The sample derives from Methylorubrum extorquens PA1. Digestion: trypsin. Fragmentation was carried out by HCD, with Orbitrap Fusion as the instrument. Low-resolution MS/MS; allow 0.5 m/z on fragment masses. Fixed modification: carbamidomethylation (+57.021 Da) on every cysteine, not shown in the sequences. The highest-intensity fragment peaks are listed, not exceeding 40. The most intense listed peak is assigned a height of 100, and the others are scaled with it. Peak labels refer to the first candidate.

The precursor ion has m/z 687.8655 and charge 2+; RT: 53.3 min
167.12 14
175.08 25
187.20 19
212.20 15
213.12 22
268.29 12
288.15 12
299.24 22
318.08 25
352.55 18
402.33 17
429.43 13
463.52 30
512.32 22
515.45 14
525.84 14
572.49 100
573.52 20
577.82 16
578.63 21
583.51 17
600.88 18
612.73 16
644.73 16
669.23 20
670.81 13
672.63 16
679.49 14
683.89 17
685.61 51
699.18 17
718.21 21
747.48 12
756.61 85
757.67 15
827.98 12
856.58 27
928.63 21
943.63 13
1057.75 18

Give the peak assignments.
ion	m/z
y(1)	175.08
y(3)	402.33
y(4)	515.45
y(5)	572.49
y(6)	685.61
y(7)	756.61
y(9)	928.63
b(2)-H2O	213.12
y(5) 13C	573.52
y(7) 13C	757.67

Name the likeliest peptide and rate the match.
ETTDTAALGLVQR (secure, 99%)

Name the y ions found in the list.
y1, y3, y4, y5, y6, y7 and y9.

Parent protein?
Sulfate adenylyltransferase subunit 1 (cysN, A9W4X1), residues 420 to 432.